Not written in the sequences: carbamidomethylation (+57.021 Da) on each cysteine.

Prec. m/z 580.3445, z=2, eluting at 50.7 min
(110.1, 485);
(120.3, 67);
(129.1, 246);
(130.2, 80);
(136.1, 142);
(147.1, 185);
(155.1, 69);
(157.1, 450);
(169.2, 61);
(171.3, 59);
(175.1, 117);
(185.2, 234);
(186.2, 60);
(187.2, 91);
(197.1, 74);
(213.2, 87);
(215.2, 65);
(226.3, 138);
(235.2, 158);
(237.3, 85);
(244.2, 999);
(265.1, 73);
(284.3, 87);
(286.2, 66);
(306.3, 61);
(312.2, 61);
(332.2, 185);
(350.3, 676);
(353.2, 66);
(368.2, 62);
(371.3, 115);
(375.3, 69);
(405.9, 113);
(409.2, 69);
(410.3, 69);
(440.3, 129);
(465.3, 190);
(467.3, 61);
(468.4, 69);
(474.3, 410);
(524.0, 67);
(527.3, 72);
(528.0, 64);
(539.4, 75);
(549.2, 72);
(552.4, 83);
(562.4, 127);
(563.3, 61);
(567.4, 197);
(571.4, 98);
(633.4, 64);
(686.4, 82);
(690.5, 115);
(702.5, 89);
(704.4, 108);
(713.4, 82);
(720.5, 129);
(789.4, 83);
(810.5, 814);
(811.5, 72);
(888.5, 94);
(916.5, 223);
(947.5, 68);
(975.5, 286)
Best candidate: LVHPSVSPVPK, probability 99%
Calculated mass: 1158.6761 Da | Share of listed intensity explained: 58% | Backbone bonds with an ion: 8 of 10 | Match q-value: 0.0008 | Neutral mass: 1158.674 Da | Cleavage: one end was not made by the enzyme
Peaks accounted for: 110.1 imm H, 129.1 y1-H2O, 147.1 y1, 185.2 a2, 213.2 b2, 244.2 y2, 332.2 b3-H2O, 350.3 b3, 405.9 y8++, 440.3 y4, 465.3 y9-H2O++, 474.3 y9++, 524.0 y10++, 527.3 y5, 571.4 precursor-H2O++, 633.4 b6, 702.5 b7-H2O, 713.4 y7, 720.5 b7, 810.5 y8, 811.5 y8 M+1, 916.5 b9, 947.5 y9

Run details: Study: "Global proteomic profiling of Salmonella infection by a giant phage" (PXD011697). Material from Salmonella phage SPN3US was analysed. Digestion: trypsin. The mass spectrometer was Orbitrap Fusion Lumos. Fragment tolerance: 0.5 m/z.